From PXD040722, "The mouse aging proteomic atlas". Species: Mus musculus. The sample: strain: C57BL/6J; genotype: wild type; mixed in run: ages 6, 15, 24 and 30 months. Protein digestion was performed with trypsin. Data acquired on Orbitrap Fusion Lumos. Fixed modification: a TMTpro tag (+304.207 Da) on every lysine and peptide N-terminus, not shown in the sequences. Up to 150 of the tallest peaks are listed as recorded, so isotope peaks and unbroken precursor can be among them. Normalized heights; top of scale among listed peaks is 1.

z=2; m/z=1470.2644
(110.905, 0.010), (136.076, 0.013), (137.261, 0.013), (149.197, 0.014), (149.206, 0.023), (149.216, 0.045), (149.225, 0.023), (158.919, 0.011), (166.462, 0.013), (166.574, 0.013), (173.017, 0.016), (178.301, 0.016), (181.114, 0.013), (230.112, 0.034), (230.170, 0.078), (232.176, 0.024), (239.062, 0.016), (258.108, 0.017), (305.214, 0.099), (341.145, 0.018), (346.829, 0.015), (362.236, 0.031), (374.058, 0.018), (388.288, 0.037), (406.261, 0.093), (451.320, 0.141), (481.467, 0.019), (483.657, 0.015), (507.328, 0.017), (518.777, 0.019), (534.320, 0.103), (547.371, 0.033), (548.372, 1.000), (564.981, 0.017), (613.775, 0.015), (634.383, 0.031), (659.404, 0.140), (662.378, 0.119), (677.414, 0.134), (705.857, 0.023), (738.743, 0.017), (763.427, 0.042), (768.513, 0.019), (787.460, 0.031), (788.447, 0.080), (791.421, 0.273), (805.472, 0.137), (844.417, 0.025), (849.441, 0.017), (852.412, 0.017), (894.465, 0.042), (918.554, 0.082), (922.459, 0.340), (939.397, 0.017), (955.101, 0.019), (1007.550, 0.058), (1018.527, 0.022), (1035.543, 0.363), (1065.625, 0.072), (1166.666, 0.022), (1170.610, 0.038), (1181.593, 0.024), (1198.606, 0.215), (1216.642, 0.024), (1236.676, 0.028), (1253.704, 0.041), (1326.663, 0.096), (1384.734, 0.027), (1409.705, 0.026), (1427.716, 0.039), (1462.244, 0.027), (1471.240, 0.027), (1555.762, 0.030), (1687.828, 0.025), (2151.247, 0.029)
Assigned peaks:
- 136.076: immonium Y
- 230.112: int(QT)
- 258.108: int(QE)
- 305.214: whole tag
- 406.261: b1
- 451.320: y1
- 534.320: b2
- 548.372: y2
- 634.383: a3
- 659.404: y3-H2O
- 662.378: b3
- 677.414: y3
- 763.427: a4
- 787.460: y4-H2O
- 788.447: y4-NH3
- 791.421: b4
- 805.472: y4
- 894.465: a5
- 918.554: y5
- 922.459: b5
- 1007.550: a6
- 1035.543: b6
- 1065.625: y6
- 1166.666: y7
- 1170.610: a7
- 1198.606: b7
- 1236.676: y8-NH3
- 1253.704: y8
- 1326.663: b8
- 1384.734: y9
- 1409.705: b9-H2O
- 1427.716: b9
- 1555.762: b10
Assignment: TQQEMLYQTQMSTFIQEPK - high, 99%
Mods: only the fixed ones
Molecular formula: C117[13C]14H209N27[15N]4O40S2
Mass error: +2.6 ppm
Share of listed intensity explained: 81%
Bonds covered: 18 of 18
Protein match: Titin (Ttn, A2ASS6)
Position in protein: 1185-1203
Protein's organism: Mus musculus
Precursor neutral mass: 2938.514 Da